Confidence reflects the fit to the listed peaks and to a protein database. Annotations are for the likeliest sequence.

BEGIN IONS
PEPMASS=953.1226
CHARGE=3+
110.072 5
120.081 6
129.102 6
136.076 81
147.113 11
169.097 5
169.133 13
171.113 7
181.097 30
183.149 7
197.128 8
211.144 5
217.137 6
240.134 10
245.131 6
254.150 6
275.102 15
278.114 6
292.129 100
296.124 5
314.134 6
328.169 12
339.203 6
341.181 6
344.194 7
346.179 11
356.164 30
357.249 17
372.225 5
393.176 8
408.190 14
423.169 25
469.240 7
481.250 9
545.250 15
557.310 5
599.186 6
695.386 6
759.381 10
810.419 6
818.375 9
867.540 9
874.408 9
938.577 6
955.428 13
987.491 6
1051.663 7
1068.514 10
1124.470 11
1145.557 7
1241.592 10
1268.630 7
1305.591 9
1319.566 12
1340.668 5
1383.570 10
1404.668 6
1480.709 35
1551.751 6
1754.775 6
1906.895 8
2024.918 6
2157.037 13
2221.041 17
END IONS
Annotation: {"y1": 147.113, "y3": 408.190, "y4": 545.250, "y6": 759.381, "y7": 874.408, "y8": 987.491, "y10": 1145.557, "y11": 1305.591, "y12": 1404.668, "y19": 2024.918, "y21": 2221.041, "b2": 292.129, "b3": 423.169, "y1-H2O": 129.102, "y3-CH4SO": 344.194, "y4-CH4SO": 481.250, "y6-CH4SO": 695.386, "y11-CH4SO": 1241.592, "y12-CH4SO": 1340.668, "y21-CH4SO": 2157.037, "b2-NH3": 275.102, "int PV-CO": 169.133, "int PV": 197.128, "int ML-CO": 217.137, "int ML": 245.131, "int PVG": 254.150, "int MLT-H2O": 328.169, "int PVGS": 341.181, "int MLT": 346.179, "int PVGSGA": 469.240, "imm H": 110.072, "imm Y": 136.076}
Peptide candidates:
1) YQMLTPVGSGAYGQVC[Carbamidomethyl]SAIDTLHNM[Oxidation]K (90%)
Mods: carbamidomethylation on C16 and oxidation on M25
Molecular formula: C122H193N33O40S3
Precursor mass error: +7.5 ppm
Explained intensity: 59%
Bond coverage: 13 of 25
Observed mass: 2856.346 Da

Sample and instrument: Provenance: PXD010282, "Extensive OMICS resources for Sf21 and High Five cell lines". The study's record names Spodoptera frugiperda and Trichoplusia ni. Sample details: strain: Sf21; material: cells; extract: tryptic peptides, high pH reversed-phase prefractionated; method: MaxQuant Andromeda peak list, HCD FTMS. Protein digestion was performed with trypsin. Fragment peaks have been charge-reduced to 1+ wherever their charge could be determined.